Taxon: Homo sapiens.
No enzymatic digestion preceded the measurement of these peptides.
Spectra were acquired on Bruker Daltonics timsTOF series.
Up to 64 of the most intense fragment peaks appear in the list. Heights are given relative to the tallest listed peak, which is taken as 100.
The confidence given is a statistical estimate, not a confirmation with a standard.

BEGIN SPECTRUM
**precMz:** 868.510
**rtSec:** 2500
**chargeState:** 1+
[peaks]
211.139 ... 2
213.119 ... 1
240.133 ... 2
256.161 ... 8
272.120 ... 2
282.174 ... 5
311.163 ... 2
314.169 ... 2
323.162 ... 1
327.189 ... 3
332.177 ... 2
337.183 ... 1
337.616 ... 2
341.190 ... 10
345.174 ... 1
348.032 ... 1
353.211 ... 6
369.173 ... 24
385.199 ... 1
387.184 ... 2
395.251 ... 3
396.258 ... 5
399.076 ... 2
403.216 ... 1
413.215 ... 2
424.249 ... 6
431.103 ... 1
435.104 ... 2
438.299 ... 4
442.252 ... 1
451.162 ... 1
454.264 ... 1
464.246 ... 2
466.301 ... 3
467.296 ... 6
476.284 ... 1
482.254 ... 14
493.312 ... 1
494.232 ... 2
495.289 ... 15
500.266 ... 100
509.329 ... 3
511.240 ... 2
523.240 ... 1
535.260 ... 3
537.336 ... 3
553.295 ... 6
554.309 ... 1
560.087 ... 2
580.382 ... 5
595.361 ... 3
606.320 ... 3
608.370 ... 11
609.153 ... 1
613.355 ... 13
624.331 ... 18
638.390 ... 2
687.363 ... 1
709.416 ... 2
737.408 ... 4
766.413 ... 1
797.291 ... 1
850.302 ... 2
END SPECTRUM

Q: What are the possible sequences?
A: LAALPAAEL
Assignment confidence: very strong

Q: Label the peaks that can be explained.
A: 500.27 = y5 | 369.17 = internal PAAE | 482.25 = y5-H2O | 613.36 = y6 | 608.37 = b7 | 256.16 = b3 | 353.21 = internal AALP | 282.17 = internal ALP | 580.38 = a7 | 737.41 = b8 | 438.30 = a5 | 537.34 = b6 | 466.30 = b5 | 709.42 = a8 | 332.18 = y3 | 272.12 = internal AAE | 314.17 = y3-H2O | 240.13 = internal PAA | 211.14 = internal LP | 403.22 = y4 | 385.20 = y4-H2O

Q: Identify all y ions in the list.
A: y3, y4, y5 and y6.

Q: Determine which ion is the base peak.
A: That's y5 at m/z 500.266, in other words the last 5 residues (PAAEL), charge 1+.

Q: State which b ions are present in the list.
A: b3, b5, b6, b7 and b8.